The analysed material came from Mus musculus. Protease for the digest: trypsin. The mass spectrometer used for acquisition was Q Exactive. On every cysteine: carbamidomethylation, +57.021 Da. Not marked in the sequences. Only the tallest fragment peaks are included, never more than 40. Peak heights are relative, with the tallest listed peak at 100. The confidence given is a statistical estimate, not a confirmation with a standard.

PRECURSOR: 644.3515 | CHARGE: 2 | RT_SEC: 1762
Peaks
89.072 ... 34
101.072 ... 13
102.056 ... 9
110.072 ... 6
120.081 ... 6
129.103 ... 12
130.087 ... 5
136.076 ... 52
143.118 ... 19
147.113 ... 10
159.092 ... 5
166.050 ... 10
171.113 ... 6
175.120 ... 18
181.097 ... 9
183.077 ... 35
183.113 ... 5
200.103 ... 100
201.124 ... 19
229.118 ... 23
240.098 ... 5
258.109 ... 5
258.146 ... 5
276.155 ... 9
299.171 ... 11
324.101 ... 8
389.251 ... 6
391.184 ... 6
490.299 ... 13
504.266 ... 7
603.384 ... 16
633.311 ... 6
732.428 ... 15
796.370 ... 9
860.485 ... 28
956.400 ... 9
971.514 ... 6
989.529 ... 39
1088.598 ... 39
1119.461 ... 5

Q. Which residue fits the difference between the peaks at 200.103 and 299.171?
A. Gap 99.068: valine (V), residue mass 99.068.

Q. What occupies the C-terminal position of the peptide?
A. R, that is, arginine.

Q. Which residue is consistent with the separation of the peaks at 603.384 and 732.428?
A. The gap is 129.044, which matches glutamate (E), residue mass 129.043.

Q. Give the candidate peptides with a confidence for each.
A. AQVEQELTTLR
Confidence in the match: 99%

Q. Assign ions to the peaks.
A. 200.103 is b2 | 989.529 is y8 | 1088.598 is y9 | 183.077 is b2-NH3 | 860.485 is y7 | 229.118 is internal VE | 201.124 is internal VE-CO | 175.120 is y1 | 603.384 is y5 | 732.428 is y6 | 490.299 is y4 | 101.072 is imm(Q) | 299.171 is b3 | 102.056 is imm(E) | 389.251 is y3 | 971.514 is y8-H2O | 240.098 is internal EQ-H2O | 258.109 is internal EQ

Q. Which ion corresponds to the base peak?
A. Ion b2 is the peak at m/z 200.103: the first 2 residues (AQ), charge 1+.

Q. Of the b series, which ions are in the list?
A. b2 and b3.

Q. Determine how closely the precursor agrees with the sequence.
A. With a calculated m/z of 644.3488, the error comes to +4.2 ppm.

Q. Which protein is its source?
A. Plectin (Plec, Q9QXS1), residues 2327 to 2337.